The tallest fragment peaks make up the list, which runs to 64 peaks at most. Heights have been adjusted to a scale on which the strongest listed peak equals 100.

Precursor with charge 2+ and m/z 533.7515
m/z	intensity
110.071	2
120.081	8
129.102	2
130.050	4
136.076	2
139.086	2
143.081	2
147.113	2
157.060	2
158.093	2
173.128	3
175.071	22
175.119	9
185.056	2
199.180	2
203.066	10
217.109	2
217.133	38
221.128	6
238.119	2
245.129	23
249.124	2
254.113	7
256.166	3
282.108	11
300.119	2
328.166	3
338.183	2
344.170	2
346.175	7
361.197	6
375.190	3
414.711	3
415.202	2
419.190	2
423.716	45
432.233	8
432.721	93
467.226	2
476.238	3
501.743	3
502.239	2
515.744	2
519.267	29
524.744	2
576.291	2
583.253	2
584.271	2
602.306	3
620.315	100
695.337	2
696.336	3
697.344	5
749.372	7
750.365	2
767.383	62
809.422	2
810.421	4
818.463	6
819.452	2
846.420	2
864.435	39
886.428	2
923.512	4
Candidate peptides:
  DSPFTSAWR | 0.99
Elemental formula: C48H67N13O15; Theoretical neutral mass: 1065.4880 Da; Matched intensity: 86%; Measured neutral mass: 1065.488 Da
Explained peaks:
175.119	y1
361.197	y2
432.233	y3
519.267	y4
620.315	y5
767.383	y6
864.435	y7
432.721	y7^2
476.238	y8^2
203.066	b2
300.119	b3
158.093	y1-NH3
344.170	y2-NH3
502.239	y4-NH3
602.306	y5-H2O
749.372	y6-H2O
375.190	y6-H2O^2
846.420	y7-H2O
423.716	y7-H2O^2
185.056	b2-H2O
282.108	b3-H2O
175.071	a2
524.744	parent-H2O^2
217.133	PF-CO internal
221.128	FT-CO internal
245.129	PF internal
249.124	FT internal
328.166	PFT-H2O internal
346.175	PFT internal
120.081	immonium F

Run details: Recorded for this sample: run type: standard. The method of fragmentation was HCD. The peptides are synthetic standards.